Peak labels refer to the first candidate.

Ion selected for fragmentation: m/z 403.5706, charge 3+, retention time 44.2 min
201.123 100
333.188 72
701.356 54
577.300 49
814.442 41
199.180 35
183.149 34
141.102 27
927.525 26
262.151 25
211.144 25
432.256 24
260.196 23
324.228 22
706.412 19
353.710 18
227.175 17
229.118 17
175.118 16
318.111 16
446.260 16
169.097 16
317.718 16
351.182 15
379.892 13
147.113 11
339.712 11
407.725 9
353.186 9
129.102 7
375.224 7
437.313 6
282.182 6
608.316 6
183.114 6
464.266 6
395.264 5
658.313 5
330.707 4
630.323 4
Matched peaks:
175.118 → y1 +R
262.151 → y2 +S
333.188 → y3 +A
432.256 → y4 +V
630.323 → y6 +T(-18.01)D
701.356 → y7 +A
351.182 → y7(2+)
814.442 → y8 +I
407.725 → y8(2+)
927.525 → y9 +L
464.266 → y9(2+)
379.892 → y11(3+) +PI
169.097 → b2 +AP
282.182 → b3 +I
395.264 → b4 +L
141.102 → a2
183.149 → PI-CO internal
199.180 → IL-CO internal
211.144 → PI internal
227.175 → IL internal
324.228 → PIL internal
437.313 → PILI internal
Ranking:
- APILIAT(-18.01)DVASR, medium
- APILIATD(-18.01)VASR, very low

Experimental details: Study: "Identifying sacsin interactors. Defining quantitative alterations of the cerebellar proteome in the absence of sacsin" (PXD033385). Organisms in this study: Homo sapiens and Mus musculus. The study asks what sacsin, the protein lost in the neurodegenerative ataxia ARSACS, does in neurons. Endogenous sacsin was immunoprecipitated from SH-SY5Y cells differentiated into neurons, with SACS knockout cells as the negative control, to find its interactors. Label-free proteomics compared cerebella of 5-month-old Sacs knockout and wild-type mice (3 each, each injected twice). Sample details: strain: C57BL/6; material: cerebellum; genotype: Sacs knockout; extract: whole tissue lysate (8 M urea); method: Orbitrap Exploris 480. Protein digestion was performed with trypsin. The fragmentation method was HCD.